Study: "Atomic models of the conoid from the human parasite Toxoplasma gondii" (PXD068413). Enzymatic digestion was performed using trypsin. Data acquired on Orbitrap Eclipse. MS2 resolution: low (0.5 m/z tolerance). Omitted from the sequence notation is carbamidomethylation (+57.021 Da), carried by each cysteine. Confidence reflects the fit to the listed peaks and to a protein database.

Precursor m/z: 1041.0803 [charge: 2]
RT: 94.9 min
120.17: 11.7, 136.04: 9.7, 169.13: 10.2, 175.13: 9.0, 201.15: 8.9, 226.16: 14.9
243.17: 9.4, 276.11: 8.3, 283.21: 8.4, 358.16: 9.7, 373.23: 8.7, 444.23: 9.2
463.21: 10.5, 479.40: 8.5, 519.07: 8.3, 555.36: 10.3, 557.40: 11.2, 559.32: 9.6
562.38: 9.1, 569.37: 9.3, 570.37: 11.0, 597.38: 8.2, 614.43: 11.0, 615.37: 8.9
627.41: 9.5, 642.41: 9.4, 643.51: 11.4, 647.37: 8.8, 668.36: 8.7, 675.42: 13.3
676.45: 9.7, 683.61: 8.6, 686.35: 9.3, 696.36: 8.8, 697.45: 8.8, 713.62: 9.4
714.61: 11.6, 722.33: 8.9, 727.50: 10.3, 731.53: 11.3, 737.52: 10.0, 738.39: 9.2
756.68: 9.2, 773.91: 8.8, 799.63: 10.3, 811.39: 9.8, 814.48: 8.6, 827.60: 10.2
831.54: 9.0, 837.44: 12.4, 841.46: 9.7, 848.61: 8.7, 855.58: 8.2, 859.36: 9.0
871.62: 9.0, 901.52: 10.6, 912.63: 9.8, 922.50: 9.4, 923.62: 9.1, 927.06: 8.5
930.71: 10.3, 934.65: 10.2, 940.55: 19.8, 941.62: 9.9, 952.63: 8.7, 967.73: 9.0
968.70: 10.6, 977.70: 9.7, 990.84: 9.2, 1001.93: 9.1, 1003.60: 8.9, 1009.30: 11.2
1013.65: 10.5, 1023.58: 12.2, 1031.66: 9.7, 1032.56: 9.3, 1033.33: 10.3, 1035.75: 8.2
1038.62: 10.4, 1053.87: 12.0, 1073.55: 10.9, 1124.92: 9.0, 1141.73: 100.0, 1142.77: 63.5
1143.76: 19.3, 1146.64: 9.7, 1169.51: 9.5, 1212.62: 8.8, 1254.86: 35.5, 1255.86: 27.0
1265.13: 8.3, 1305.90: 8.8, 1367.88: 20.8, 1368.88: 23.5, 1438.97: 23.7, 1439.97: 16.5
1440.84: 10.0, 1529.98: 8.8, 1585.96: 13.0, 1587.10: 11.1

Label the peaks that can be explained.
175.13 [y1]; 276.11 [y2]; 562.38 [y5]; 675.42 [y6]; 1141.73 [y10]; 1254.86 [y11]; 1367.88 [y12]; 1438.97 [y13]; 1585.96 [y14]; 934.65 [y17²⁺]; 643.51 [b7]; 827.60 [b9]; 940.55 [b10]; 479.40 [b6-NH3]; 696.36 [b8-H2O]; 243.17 [a4]; 799.63 [a9]; 120.17 [immonium F]; 941.62 [b10+i]; 1142.77 [y10+i]; 1255.86 [y11+i]; 1439.97 [y13+i]; 1587.10 [y14+i]

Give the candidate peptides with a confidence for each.
GGVGPQFALLPQQLLSAQTR
Reliability: 0.99
Other contenders: n/a

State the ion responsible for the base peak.
The peak at m/z 1141.73 belongs to y10, i.e. the last 10 residues (PQQLLSAQTR), charge 1+.

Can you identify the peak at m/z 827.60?
For m/z 827.60, the assignment is b9: the first 9 residues (GGVGPQFAL), charge 1+.

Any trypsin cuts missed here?
It has none.

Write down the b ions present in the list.
b7, b9 and b10.